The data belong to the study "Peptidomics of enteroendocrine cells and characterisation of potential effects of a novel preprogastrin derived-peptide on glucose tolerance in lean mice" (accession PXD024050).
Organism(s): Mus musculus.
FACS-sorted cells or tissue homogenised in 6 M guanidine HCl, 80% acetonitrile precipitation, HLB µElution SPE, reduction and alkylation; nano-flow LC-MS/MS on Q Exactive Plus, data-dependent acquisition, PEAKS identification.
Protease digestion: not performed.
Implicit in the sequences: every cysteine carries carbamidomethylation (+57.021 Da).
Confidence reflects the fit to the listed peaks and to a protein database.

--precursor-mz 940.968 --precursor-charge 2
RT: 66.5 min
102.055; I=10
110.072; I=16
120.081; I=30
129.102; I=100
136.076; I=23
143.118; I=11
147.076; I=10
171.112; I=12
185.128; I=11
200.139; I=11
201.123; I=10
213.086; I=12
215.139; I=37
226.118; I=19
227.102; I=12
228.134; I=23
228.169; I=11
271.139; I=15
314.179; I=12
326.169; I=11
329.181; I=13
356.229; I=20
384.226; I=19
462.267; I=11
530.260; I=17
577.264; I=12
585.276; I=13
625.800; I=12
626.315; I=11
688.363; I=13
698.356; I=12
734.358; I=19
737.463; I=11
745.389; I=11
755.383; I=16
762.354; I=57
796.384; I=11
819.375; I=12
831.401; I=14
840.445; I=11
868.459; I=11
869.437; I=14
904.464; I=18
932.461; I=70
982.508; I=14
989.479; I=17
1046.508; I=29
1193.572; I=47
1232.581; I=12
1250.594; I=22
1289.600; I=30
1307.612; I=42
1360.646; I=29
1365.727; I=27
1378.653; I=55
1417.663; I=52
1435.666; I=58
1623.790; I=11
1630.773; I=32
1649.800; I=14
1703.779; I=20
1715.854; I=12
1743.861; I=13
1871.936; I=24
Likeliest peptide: RGSM[+15.9949]GTGVGLGGFGGAGVGGIT (almost certain, 99%)
Calculated monoisotopic mass: 1879.9210 Da | Explained intensity: 63% | From protein: Keratin, type II cytoskeletal 8 (Krt8, P11679) | Protein positions: 49-70 | Observed mass: 1879.921 Da | Residues the ladder does not order: R1-V8, V18-G19, G20-T22
Assigned peaks: y9+ 688.363; b8+ 762.354; b9+ 819.375; b10+ 932.461; b11+ 989.479; b12+ 1046.508; b13+ 1193.572; b14+ 1250.594; b14++ 625.800; b15+ 1307.612; b16+ 1378.653; b17+ 1435.666; b19++ 796.384; y1-H2O+ 102.055; y2-H2O+ 215.139; y4-H2O+ 329.181; y20-H2O+ 1649.800; b8-CH4SO+ 698.356; b9-CH4SO+ 755.383; b10-CH4SO+ 868.459; b12-CH4SO+ 982.508; b14-H2O+ 1232.581; b15-H2O+ 1289.600; b16-H2O+ 1360.646; b17-H2O+ 1417.663; b20-H2O+ 1630.773; b21-H2O+ 1743.861; a8+ 734.358; a10+ 904.464; int. GL-CO 143.118; int. GL 171.112; int. GLG 228.134; int. GVGG 271.139; immonium F 120.081